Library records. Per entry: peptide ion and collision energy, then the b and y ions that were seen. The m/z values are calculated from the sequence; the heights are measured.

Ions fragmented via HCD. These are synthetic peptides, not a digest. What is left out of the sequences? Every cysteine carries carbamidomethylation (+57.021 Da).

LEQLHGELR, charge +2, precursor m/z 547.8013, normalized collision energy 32
175.1190[21] "y1"
243.1339[31] "b2"
288.2030[39] "y2"
306.1666[24] "y5^2"
311.1714[1] "b5^2"
362.7086[6] "y6^2"
371.1925[45] "b3"
417.2456[5] "y3"
426.7379[21] "y7^2"
474.2671[61] "y4"
484.2766[6] "b4"
491.2592[28] "y8^2"
611.3260[100] "y5"
621.3355[17] "b5"
678.3569[2] "b6"
724.4100[45] "y6"
807.3995[11] "b7"
852.4686[43] "y7"
920.4836[3] "b8"
981.5112[12] "y8"

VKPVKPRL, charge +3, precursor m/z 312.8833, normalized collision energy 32
132.1019[7] "y1"
193.1315[5] "y3^2"
228.1707[9] "b2"
288.2030[8] "y2"
325.2234[15] "b3"
355.2396[25] "y6^2"
385.2558[100] "y3"
419.2871[5] "y7^2"
513.3508[80] "y4"
612.4191[66] "y5"
709.4719[41] "y6"

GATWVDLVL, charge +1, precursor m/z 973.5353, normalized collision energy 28
230.1135[10] "b3"
231.1703[4] "y2"
416.1928[42] "b4"
515.2612[55] "b5"
630.2882[49] "b6"
743.3723[100] "b7"
842.4407[52] "b8"

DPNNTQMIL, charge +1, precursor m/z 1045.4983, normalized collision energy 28
441.1729[44] "b4"
542.2205[38] "b5"
670.2791[63] "b6"
801.3196[100] "b7"
914.4036[64] "b8"

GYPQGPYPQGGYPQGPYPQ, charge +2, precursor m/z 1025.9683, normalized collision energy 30
147.0764[9] "y1"
244.1292[100] "y2"
318.1448[2] "b3"
407.1925[5] "y3"
446.2034[5] "b4"
503.2249[3] "b5"
504.2453[5] "y4"
561.2667[11] "y5"
763.3409[14] "b7"
786.3781[24] "y7"
949.4414[3] "y8"
988.4523[8] "b9"
1045.4738[5] "b10"
1102.4952[3] "b11"
1265.5586[28] "b12"
1288.5957[3] "y12"
1362.6113[2] "b13"
1490.6699[9] "b14"
1548.7118[6] "y14"
1807.8075[5] "b17"

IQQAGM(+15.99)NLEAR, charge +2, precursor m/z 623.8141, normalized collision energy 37
175.1190[100] "y1"
242.1499[80] "b2"
246.1561[78] "y2"
370.2085[16] "b3"
375.1987[28] "y3"
488.2827[17] "y4"
602.3256[48] "y5"
806.3825[33] "y7"
877.4196[29] "y8"
1005.4782[29] "y9"

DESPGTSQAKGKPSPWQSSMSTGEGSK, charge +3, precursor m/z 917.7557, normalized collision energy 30
147.1128[13] "y1"
234.1448[13] "y2"
245.0768[100] "b2"
291.1663[33] "y3"
332.1089[40] "b3"
477.2303[20] "y5"
578.2780[13] "y6"
587.2308[7] "b6"
665.3101[27] "y7"
691.3063[53] "y13^2"
783.3486[40] "y15^2"
796.3505[27] "y8"
875.9069[40] "y17^2"
883.3826[33] "y9"
891.4263[7] "b17^2"
939.9543[27] "y18^2"
970.4146[80] "y10"
975.4729[27] "y19^2"
1039.5022[27] "y20^2"
1083.0182[40] "y21^2"
1098.4731[40] "y11"
1133.5421[13] "y22^2"
1162.0527[20] "y23^2"
1186.5698[20] "b12"
1210.5792[73] "y24^2"
1231.0504[7] "b24^2"
1254.0952[20] "y25^2"
1284.5525[13] "y12"
1370.6547[7] "b14"
1381.6052[20] "y13"
1565.6901[20] "y15"

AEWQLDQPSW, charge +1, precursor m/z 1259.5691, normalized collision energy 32
201.0870[24] "b2"
205.0972[19] "y1"
292.1292[64] "y2"
387.1663[61] "b3"
389.1819[100] "y3"
515.2249[73] "b4"
517.2405[8] "y4"
628.3090[44] "b5"
743.3359[25] "b6"
871.3945[12] "b7"

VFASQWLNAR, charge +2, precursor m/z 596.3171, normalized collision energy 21
175.1190[8] "y1"
246.1561[9] "y2"
247.1441[67] "b2"
318.1812[26] "b3"
360.1990[27] "y3"
405.2133[6] "b4"
437.7301[4] "y7^2"
473.2831[16] "y4"
533.2719[10] "b5"
546.7829[25] "y9^2"
659.3624[46] "y5"
719.3511[7] "b6"
787.4210[23] "y6"
832.4352[8] "b7"
874.4530[49] "y7"
945.4901[100] "y8"
946.4781[32] "b8"
1017.5153[3] "b9"
1092.5585[7] "y9"

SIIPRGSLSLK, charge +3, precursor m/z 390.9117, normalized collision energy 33
147.1128[76] "y1"
201.1234[40] "b2"
260.1969[20] "y2"
347.2289[7] "y3"
356.2110[2] "b7^2"
380.7374[2] "y7^2"
429.2638[93] "y8^2"
485.8058[100] "y9^2"
542.3478[7] "y10^2"
604.3665[4] "y6"
624.3828[16] "b6"
711.4148[84] "b7"
760.4676[2] "y7"
824.4988[28] "b8"
857.5203[21] "y8"

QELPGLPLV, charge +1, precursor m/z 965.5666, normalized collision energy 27
258.1085[7] "b2"
328.2231[44] "y3"
371.1925[22] "b3"
441.3072[4] "y4"
525.2667[18] "b5"
595.3813[100] "y6"
638.3508[90] "b6"
708.4655[19] "y7"
735.4036[3] "b7"
848.4876[7] "b8"

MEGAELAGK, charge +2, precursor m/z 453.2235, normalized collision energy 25
204.1343[5] "y2"
261.0904[36] "b2"
275.1714[7] "y3"
318.1118[4] "b3"
388.2554[5] "y4"
389.1489[1] "b4"
517.2980[6] "y5"
588.3351[4] "y6"
645.3566[100] "y7"
774.3992[46] "y8"

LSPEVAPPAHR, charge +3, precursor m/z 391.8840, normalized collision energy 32
156.5926[3] "y2^2"
175.1190[29] "y1"
201.1234[25] "b2"
240.6375[11] "y4^2"
289.1639[55] "y5^2"
298.1761[3] "b3"
312.1779[18] "y2"
324.6824[4] "y6^2"
383.2150[36] "y3"
427.2187[2] "b4"
480.2677[100] "y4"
487.2643[2] "y9^2"
526.2871[2] "b5"
577.3205[80] "y5"
597.3243[1] "b6"
648.3576[37] "y6"
747.4260[25] "y7"
876.4686[12] "y8"

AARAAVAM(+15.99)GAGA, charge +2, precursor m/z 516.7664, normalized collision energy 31
143.0815[5] "b2"
147.0764[46] "y2"
218.1135[7] "y3"
275.1350[8] "y4"
306.1848[3] "b7^2"
370.2197[5] "b4"
379.7025[48] "b8^2"
408.2133[100] "b9^2"
422.1704[10] "y5"
441.2568[3] "b5"
443.7318[13] "b10^2"
445.7293[2] "y10^2"
472.2426[12] "b11^2"
481.2478[4] "y11^2"
611.3624[43] "b7"
758.3978[26] "b8"
815.4193[47] "b9"
886.4564[33] "b10"
890.4512[4] "y10"
943.4778[4] "b11"